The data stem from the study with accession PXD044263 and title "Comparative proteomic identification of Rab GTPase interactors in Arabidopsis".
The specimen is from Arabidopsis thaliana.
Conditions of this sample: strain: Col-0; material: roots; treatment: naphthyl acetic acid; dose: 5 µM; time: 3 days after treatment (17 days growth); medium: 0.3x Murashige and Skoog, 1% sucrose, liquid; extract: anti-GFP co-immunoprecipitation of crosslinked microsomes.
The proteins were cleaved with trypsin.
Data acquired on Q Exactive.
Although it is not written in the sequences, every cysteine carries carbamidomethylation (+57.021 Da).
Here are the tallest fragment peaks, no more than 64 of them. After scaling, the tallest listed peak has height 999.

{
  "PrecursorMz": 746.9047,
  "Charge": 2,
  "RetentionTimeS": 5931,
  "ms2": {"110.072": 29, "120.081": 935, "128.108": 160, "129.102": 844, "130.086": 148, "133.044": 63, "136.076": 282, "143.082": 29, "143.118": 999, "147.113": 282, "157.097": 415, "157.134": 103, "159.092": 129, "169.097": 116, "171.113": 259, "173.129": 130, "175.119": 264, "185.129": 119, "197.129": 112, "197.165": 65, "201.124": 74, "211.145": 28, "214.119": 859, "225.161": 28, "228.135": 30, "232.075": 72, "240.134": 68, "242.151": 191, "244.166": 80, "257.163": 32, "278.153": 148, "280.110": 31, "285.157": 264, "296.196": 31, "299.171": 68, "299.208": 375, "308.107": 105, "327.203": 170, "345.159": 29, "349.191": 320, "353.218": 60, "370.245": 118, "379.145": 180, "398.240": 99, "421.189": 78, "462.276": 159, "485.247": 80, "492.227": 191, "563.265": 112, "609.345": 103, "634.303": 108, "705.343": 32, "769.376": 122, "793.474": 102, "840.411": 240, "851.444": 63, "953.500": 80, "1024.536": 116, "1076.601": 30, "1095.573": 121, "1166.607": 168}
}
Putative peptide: GVGIAAALACFIAMK
P(correct): 0.99
Modified residues: only the fixed ones | Mass error: +0.4 ppm | Matched intensity: 76% | Cleavages seen: 13 of 14 | Precursor neutral mass: 1491.795 Da | Order not fixed by the main ion series: G1-V2
Fragment annotation: 120.08 = Imm-F, 129.10 = a2+, 130.09 = y1-NH3+, 133.04 = Imm-C(cam), 143.08 = internal AA, 143.12 = internal GI-CO, 147.11 = y1+, 157.10 = b2+, 157.13 = internal IA-CO, 171.11 = internal GI, 185.13 = internal IA, 214.12 = b3+, 232.08 = internal AC, 242.15 = internal GIA, 278.15 = y2+, 280.11 = internal CF-CO, 299.21 = a4+, 308.11 = internal CF, 327.20 = b4+, 345.16 = internal LAC, 349.19 = y3+, 370.25 = a5+, 379.15 = internal ACF, 398.24 = b5+, 421.19 = internal CFI, 462.28 = y4+, 492.23 = internal LACF, 609.35 = y5+, 769.38 = y6+, 840.41 = y7+, 953.50 = y8+, 1024.54 = y9+, 1095.57 = y10+, 1166.61 = y11+